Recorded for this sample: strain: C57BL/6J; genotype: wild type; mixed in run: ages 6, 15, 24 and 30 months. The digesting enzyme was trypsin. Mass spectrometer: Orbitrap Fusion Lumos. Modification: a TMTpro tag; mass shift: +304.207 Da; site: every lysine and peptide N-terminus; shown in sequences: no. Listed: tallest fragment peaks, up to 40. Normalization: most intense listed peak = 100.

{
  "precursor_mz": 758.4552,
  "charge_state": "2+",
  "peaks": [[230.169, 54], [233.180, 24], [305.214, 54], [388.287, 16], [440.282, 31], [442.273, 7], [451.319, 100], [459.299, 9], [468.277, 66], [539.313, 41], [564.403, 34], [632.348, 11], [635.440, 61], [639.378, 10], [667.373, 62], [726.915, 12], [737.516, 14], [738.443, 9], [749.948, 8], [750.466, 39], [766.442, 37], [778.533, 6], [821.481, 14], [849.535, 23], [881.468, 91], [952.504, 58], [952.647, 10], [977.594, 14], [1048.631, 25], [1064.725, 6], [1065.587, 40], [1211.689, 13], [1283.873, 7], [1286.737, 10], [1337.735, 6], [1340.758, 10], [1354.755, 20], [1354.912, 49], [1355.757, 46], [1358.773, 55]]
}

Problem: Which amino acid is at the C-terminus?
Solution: Lysine, written K.

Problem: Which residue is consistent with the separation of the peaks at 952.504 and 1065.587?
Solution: Between the peaks lies a gap of 113.083, matching leucine or isoleucine (L/I), for which the residue mass is 113.084.

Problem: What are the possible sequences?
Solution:
- QFSVDALK: strong, 95%

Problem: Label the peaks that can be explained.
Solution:
m/z 451.319: y(1)
m/z 564.403: y(2)
m/z 635.440: y(3)
m/z 750.466: y(4)
m/z 849.535: y(5)
m/z 667.373: b(3)
m/z 766.442: b(4)
m/z 881.468: b(5)
m/z 952.504: b(6)
m/z 1065.587: b(7)
m/z 639.378: a(3)
m/z 738.443: a(4)
m/z 305.214: whole tag